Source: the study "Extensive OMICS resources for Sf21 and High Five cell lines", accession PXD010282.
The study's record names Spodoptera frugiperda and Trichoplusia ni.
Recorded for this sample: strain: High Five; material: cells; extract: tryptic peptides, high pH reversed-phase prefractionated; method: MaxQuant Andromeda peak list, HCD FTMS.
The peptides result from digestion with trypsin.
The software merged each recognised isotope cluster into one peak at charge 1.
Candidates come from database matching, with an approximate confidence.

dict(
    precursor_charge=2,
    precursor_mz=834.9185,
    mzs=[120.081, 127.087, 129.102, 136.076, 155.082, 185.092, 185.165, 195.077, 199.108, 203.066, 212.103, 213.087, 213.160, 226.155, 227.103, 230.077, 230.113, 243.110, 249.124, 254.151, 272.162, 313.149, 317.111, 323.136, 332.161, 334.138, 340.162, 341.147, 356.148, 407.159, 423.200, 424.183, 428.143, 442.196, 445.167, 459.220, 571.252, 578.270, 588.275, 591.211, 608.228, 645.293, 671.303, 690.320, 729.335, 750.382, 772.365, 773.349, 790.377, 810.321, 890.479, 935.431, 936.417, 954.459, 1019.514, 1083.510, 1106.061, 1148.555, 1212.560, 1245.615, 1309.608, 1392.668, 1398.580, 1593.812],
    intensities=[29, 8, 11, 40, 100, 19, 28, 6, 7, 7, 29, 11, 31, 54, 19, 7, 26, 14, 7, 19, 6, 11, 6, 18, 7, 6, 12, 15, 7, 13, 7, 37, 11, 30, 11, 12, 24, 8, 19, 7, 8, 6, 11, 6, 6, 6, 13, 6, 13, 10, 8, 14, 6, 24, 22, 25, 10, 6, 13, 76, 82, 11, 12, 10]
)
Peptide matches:
* VLFPEEGFLDM(ox)ISR (90%)
Modifications: oxidation on M11 | Precursor mass error: -0.3 ppm | Explained intensity: 32% | Cleavages seen: 6 of 13 | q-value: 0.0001 | Species: Trichoplusia ni | Observed mass: 1667.822 Da | Order not fixed by the main ion series: V1-L2, G7-F8, L9-R14
Identified fragments: imm. F at 120.08; a2 at 185.17; b2 at 213.16; internal EGF at 334.14; internal PEE at 356.15; y6 at 750.38; y8-CH4SO at 890.48; y8 at 954.46; y9-CH4SO at 1019.51; y9 at 1083.51; y10-CH4SO at 1148.56; y10 at 1212.56; y11-CH4SO at 1245.62; y11 at 1309.61